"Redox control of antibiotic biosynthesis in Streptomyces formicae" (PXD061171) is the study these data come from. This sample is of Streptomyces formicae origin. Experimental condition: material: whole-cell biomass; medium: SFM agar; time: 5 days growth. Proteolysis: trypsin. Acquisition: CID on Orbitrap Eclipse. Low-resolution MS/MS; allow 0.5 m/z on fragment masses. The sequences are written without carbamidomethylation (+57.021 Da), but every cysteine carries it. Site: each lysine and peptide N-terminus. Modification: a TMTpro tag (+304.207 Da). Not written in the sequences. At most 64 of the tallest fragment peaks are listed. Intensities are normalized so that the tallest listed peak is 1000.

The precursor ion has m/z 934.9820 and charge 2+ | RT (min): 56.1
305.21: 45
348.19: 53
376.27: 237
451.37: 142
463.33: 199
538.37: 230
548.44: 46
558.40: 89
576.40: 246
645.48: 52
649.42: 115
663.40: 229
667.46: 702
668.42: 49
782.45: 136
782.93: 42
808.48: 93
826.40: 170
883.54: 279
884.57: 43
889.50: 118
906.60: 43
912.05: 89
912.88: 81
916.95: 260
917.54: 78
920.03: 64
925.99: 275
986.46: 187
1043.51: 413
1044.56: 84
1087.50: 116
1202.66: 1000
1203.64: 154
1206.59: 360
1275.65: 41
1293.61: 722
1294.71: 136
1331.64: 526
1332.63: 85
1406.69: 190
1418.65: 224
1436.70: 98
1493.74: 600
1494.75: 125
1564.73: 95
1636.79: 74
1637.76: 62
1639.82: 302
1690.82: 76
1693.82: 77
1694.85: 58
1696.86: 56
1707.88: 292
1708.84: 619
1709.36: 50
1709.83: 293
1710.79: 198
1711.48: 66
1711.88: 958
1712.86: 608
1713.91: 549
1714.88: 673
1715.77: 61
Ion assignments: y1 451.37; y2 538.37; y3 667.46; y4 782.45; y5 883.54; y6 1043.51; y7 1206.59; y8 1293.61; y9 1406.69; y10 1493.74; b1 376.27; b2 463.33; b3 576.40; b4 663.40; b5 826.40; b6 986.46; b7 1087.50; b8 1202.66; b9 1331.64; b10 1418.65; y3-H2O 649.42; y8-H2O 1275.65; b3-H2O 558.40; b4-H2O 645.48; b5-H2O 808.48; a1 348.19; a3 548.44; precursor-H2O²⁺ 925.99; y3 13C 668.42; y5 13C 884.57; y6 13C 1044.56; b8 13C 1203.64; y8 13C 1294.71; b9 13C 1332.63; y10 13C 1494.75
Plausible peptides:
1. ASLSYCTDESK: 99%
Elemental formula: C67[13C]14H131N15[15N]4O28S
Precursor error: +0.6 ppm
Explained intensity: 58%
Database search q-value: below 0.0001
Species: Streptomyces formicae
Observed mass: 1867.949 Da
Order taken from the database: none